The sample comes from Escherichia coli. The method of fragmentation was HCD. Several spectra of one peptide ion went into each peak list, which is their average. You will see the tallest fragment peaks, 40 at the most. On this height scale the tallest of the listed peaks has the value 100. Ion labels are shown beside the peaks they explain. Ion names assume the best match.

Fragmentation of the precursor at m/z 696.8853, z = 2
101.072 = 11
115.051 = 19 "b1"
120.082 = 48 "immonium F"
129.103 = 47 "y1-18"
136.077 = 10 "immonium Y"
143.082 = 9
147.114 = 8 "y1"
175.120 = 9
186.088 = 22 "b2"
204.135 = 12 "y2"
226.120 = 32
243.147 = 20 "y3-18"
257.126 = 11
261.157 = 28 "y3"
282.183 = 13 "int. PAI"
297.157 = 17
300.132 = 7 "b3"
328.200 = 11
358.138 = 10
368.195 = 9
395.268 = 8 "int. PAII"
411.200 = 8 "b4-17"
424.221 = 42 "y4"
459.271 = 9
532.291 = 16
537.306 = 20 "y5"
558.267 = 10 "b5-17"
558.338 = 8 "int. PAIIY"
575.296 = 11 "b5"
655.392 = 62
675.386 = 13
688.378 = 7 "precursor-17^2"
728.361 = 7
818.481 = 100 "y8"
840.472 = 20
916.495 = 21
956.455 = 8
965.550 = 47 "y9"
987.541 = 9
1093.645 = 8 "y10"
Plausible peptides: {"[Carbamyl]-AANKFPAIIYGGK": "confident, 98%"}
Mods: carbamylation on the N-terminus
Calculated mass: 1391.7561 Da
Intensity explained: 64%
From protein: Large ribosomal subunit protein bL25 (rplY, P68919)